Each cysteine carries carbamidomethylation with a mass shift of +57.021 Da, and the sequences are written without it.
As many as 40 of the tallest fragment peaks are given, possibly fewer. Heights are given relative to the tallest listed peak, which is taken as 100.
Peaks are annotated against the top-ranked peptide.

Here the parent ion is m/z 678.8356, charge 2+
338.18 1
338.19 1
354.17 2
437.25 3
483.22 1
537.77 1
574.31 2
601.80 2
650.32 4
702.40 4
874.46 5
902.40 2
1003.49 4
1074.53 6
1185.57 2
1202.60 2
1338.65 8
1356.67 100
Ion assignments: 338.18 is y2 +YR, 437.25 is y3 +V, 574.31 is y4 +H, 702.40 is y5 +K, 874.46 is y7 +GD, 1003.49 is y8 +E, 1074.53 is y9 +A, 537.77 is y9 2+, 1202.60 is y10 +Q, 601.80 is y10 2+, 650.32 is y11 2+ +P, 354.17 is b4, 483.22 is b5 +E, 1185.57 is y10-NH3, 902.40 is b9-H2O, 1356.67 is precursor
Peptide call: GPQAEGDKHVYR
Match probability: 99%
Modified residues: none; Elemental formula: C58H89N19O19; Precursor mass error: -1.2 ppm; Backbone bonds with an ion: 9 of 11; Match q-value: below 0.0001; Source protein: Tat pathway signal sequence domain protein (CCNA_03909, A0A0H3ID02)

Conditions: Source organism: Caulobacter vibrioides NA1000. Experimental condition: strain: NA1000; medium: PYE. Proteolytic enzyme: trypsin. Acquisition instrument: timsTOF Pro.